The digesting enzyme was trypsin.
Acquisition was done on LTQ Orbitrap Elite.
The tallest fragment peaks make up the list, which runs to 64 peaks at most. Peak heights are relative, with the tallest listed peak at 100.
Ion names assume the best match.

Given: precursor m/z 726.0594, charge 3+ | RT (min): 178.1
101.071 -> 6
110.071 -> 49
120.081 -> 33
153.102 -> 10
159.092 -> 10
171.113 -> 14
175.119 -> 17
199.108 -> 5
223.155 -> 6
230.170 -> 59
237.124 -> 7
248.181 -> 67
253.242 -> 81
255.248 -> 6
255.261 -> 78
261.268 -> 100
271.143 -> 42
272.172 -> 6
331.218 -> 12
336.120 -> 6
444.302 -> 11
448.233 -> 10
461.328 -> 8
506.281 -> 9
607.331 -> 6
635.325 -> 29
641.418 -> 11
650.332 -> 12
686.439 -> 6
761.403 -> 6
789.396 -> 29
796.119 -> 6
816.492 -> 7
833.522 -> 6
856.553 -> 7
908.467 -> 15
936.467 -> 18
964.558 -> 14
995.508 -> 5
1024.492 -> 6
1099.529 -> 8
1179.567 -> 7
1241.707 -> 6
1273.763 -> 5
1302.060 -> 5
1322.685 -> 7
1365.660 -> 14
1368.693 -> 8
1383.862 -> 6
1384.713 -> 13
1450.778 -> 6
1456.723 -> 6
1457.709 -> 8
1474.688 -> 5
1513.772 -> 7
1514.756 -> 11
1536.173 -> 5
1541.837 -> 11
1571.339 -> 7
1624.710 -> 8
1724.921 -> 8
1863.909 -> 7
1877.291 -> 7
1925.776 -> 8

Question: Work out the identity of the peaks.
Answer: y1 +R 175.119, y2 +P 272.172, y5 +GFK[TMT6plex] 833.522, y6 +M 964.558, y11 1541.837, b2 +[TMT6plex]-FE 506.281, b3 +E 635.325, b5 +PG 789.396, b6 +F 936.467, b7 +Y 1099.529, y5-NH3 816.492, a3 607.331, a5 761.403, a6 908.467, F immonium 120.081, whole tag 230.170

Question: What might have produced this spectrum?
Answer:
* [TMT6plex]-FEEPGFYLMGFK[TMT6plex]PR, 0.99

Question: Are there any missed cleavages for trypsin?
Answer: No missed cleavages.

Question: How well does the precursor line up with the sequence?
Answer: Theoretical m/z 726.0604; mass error -1.3 ppm.

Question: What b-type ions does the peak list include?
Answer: b2, b3, b5, b6 and b7.